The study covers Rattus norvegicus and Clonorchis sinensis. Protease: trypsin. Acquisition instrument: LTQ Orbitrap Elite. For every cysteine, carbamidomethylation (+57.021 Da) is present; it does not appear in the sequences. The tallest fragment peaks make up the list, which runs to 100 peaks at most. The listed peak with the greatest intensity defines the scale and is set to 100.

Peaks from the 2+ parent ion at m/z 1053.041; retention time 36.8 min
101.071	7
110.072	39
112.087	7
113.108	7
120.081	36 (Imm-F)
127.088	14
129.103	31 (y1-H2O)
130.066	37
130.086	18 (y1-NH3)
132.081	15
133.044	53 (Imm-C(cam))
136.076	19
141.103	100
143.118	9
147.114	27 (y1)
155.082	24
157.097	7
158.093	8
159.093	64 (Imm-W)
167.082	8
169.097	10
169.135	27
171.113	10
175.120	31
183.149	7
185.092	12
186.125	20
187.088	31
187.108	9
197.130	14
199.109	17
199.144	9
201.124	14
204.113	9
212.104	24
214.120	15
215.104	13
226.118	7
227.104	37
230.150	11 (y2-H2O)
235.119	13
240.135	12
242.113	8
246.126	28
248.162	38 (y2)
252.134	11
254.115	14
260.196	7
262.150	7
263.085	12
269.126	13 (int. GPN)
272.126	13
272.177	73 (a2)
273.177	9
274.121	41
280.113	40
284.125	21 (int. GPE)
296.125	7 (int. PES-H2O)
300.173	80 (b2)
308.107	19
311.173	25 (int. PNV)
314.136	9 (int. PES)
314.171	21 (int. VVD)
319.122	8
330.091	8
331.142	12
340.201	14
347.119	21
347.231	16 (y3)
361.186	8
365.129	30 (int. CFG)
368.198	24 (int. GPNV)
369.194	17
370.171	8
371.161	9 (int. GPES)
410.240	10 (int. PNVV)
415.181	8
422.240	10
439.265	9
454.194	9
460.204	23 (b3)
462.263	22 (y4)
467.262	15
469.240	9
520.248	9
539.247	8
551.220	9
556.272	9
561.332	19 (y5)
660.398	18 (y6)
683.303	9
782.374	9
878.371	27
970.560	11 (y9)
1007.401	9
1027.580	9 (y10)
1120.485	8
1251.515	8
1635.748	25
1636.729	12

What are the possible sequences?
IWCFGPESTGPNVVVDVTK 99%

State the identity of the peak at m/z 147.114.
Identity of m/z 147.114: y1 - the last residue (K), charge 1+.

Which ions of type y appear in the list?
y1, y2, y3, y4, y5, y6, y9 and y10.

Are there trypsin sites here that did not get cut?
None present.

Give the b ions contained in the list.
b2 and b3.